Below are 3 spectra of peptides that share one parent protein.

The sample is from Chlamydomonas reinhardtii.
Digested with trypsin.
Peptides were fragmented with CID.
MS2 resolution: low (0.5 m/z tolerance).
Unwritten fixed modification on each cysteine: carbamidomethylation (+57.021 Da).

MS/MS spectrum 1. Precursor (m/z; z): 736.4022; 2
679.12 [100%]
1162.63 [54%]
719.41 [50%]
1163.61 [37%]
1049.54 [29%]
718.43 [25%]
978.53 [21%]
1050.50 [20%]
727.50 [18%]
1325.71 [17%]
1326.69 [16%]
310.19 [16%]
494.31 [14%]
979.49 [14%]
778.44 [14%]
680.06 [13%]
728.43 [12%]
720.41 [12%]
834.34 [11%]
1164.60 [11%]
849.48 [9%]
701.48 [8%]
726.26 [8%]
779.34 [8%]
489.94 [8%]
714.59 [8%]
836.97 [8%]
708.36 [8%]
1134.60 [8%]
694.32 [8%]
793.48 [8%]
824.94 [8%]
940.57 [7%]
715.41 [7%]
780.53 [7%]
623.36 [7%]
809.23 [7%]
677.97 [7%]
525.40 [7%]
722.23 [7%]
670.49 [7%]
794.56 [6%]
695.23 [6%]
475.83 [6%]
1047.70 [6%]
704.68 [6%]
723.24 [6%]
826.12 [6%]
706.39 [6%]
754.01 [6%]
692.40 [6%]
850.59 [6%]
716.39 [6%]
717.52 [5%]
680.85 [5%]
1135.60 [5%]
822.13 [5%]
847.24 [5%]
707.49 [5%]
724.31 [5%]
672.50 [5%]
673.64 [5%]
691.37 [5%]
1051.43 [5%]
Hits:
  DRFLFVAEAIYK (almost certain, 99%)
Assignments: 310.19 = y2; 489.94 = b8^2; 494.31 = y4; 623.36 = y5; 679.12 = y11^2; 694.32 = y6; 727.50 = prec-H2O^2; 778.44 = b6; 779.34 = b6 iso1; 793.48 = y7; 849.48 = b7; 850.59 = b7 iso1; 940.57 = y8; 978.53 = b8; 979.49 = b8 iso1; 1049.54 = b9; 1050.50 = b9 iso1; 1134.60 = a10; 1162.63 = b10; 1163.61 = b10 iso1; 1325.71 = b11; 1326.69 = b11 iso1

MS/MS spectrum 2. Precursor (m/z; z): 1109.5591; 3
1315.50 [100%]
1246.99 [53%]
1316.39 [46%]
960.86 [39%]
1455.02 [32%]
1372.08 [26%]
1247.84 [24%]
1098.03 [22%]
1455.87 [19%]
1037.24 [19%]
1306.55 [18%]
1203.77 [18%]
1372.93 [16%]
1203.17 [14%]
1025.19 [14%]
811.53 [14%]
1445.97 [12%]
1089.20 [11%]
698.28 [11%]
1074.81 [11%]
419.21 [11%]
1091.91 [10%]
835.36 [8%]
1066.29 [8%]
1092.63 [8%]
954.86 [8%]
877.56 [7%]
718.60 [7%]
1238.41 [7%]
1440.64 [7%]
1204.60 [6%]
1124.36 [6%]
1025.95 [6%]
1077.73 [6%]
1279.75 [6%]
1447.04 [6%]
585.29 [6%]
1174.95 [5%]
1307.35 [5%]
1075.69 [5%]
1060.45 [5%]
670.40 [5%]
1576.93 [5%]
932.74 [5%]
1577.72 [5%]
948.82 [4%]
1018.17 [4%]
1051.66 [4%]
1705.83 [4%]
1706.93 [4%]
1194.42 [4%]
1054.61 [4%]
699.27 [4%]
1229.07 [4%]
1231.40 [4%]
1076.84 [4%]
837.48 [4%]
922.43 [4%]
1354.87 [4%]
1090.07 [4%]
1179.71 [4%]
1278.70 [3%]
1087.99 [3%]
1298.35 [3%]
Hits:
  MSGGDHLHSGTVVGKLEGEREVTLGFVDLMR (almost certain, 99%)
Assignments: 419.21 = y3; 585.29 = b6; 698.28 = b7; 699.27 = b7 iso1; 718.60 = y12^2; 811.53 = y14^2; 835.36 = b8; 837.48 = y7; 922.43 = b9; 960.86 = y26^3; 1025.19 = y18^2; 1037.24 = y29^3; 1074.81 = y19^2; 1089.20 = b21^2; 1124.36 = y20^2; 1174.95 = y21^2; 1179.71 = b12; 1203.17 = y22^2; 1246.99 = y23^2; 1278.70 = b13; 1279.75 = y11; 1306.55 = y24-H2O^2 or y24-NH3^2; 1315.50 = y24^2; 1372.08 = y25^2; 1445.97 = b28-H2O^2; 1455.02 = b28^2; 1705.83 = b17; 1706.93 = b17 iso1

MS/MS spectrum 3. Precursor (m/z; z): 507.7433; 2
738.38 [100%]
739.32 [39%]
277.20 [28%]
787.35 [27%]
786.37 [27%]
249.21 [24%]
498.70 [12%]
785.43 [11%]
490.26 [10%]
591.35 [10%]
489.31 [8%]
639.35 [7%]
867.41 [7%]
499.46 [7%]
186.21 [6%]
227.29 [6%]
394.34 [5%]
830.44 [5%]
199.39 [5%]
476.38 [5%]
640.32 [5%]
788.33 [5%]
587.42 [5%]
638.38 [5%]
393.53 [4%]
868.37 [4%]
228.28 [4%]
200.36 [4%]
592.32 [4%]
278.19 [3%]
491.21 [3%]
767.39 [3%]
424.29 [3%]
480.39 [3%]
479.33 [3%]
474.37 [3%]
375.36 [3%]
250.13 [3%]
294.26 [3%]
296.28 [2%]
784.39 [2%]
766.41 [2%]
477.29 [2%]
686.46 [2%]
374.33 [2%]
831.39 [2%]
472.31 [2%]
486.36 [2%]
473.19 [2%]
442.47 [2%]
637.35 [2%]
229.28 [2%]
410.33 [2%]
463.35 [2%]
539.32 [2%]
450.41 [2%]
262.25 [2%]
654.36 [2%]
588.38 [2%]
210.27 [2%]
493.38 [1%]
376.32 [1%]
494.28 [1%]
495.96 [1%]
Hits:
  FEFDTIDK (almost certain, 99%)
Assignments: 249.21 = a2; 277.20 = b2; 296.28 = y5^2; 375.36 = y3; 424.29 = b3; 476.38 = y4; 477.29 = y4 iso1; 498.70 = prec-H2O^2; 591.35 = y5; 592.32 = y5 iso1; 640.32 = b5; 738.38 = y6; 739.32 = y6 iso1; 867.41 = y7

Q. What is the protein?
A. Ribulose bisphosphate carboxylase large chain (rbcL, P00877).

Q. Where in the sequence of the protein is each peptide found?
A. DRFLFVAEAIYK (216-227), MSGGDHLHSGTVVGKLEGEREVTLGFVDLMR (320-350), FEFDTIDK (467-474).

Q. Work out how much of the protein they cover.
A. Of the 475 residues in the protein, the peptides cover 51, or 11%.